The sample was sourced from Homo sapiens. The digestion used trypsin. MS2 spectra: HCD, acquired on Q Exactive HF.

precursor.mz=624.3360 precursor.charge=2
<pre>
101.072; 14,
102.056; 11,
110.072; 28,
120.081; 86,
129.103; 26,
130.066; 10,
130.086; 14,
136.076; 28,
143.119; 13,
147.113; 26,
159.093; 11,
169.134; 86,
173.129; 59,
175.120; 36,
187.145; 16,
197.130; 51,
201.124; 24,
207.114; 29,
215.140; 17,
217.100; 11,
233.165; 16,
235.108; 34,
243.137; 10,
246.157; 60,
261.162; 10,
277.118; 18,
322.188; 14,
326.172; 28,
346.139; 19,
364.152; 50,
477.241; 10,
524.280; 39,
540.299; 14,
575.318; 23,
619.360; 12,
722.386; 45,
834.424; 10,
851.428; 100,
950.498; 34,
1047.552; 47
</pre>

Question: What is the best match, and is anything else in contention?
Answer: SLPVEFTIDAR (confidence 0.99)

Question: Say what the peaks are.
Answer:
imm. E	102.056
imm. F	120.081
int. PV-CO	169.134
a2+	173.129
y1+	175.120
int. TI-CO	187.145
int. PV	197.130
b2+	201.124
int. TI	215.140
y2+	246.157
int. EF	277.118
int. PVE	326.172
y9++	524.280
y5+	575.318
y6+	722.386
y7+	851.428
y8+	950.498
y9+	1047.552